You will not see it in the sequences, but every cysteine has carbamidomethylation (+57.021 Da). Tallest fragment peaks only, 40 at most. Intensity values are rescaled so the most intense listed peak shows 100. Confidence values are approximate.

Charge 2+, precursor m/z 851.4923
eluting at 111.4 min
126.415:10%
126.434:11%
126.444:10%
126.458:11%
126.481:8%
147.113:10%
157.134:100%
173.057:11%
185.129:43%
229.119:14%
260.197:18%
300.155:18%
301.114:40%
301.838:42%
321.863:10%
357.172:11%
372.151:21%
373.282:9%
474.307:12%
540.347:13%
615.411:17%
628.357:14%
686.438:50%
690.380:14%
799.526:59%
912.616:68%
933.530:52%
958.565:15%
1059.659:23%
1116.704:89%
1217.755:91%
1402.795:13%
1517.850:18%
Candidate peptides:
  AIDGQTGFLIAELLLK: 0.99
PTMs: none
Molecular formula: C79H132N18O23
Theoretical neutral mass: 1700.9713 Da
Precursor mass error: -0.7 ppm
Bond coverage: 12 of 15
Neutral mass: 1700.970 Da
Peptide ends: one end was not made by the enzyme
Residues the ladder does not order: A1-I2, G7-F8, E12-L13
Marked peaks: a(2) at 157.134, y(11) at 1217.755, y(10) at 1116.704, y(8) at 912.616, y(7) at 799.526, y(6) at 686.438, b(2) at 185.129, int DGQ at 301.114, y(2) at 260.197, y(14) at 1517.850, b(3) at 300.155, y(5) at 615.411, int ID at 229.119, int DG at 173.057, b(4) at 357.172, y(1) at 147.113, y(3) at 373.282

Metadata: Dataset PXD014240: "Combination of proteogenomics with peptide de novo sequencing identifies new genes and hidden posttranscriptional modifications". Organism(s): Sordaria macrospora. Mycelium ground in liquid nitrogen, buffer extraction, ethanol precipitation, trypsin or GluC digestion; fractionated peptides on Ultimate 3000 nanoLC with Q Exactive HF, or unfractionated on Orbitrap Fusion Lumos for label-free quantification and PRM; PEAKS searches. Experimental condition: strain: R19027 (wild type); genotype: wild type; genome: PRJNA391581; material: mycelium; time: 7 days; medium: BMM liquid medium; method: trypsin digestion, pH 8. Protein digestion was performed with trypsin.